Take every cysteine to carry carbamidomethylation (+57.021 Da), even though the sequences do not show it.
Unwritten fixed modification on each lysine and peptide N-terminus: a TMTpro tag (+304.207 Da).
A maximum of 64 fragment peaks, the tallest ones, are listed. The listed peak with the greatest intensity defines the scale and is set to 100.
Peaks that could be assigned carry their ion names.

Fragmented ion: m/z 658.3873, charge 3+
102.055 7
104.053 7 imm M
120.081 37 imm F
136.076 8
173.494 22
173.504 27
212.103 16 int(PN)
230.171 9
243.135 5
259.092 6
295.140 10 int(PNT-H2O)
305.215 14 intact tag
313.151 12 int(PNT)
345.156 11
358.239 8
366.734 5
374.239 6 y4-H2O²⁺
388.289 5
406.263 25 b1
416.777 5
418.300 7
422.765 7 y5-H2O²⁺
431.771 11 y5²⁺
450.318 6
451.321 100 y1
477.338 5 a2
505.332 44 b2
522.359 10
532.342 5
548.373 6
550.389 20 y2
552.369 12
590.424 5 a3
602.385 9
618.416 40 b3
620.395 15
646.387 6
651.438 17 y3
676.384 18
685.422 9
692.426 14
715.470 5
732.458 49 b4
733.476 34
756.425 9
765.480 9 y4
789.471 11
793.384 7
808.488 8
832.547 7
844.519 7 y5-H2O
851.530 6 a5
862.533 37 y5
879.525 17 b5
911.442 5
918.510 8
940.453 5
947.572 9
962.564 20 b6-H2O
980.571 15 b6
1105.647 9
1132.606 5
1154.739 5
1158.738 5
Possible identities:
  TVINFTMPNTVK	firm, 99%
Error: +4.5 ppm
Bonds covered: 11 of 11
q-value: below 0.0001
Neutral mass: 1972.140 Da
Probably co-isolated: TLTIVDTGIGM[Oxidation]TK/3 at m/z 658.72, with y2 552.37, b3 620.40, b4 733.48, y4 756.43, b5 832.55, b6 947.57, b8 1105.65

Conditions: Material from Mus musculus was analysed. Enzyme used for proteolysis: trypsin. Mass spectrometer: Orbitrap Fusion. Fragmentation method: HCD.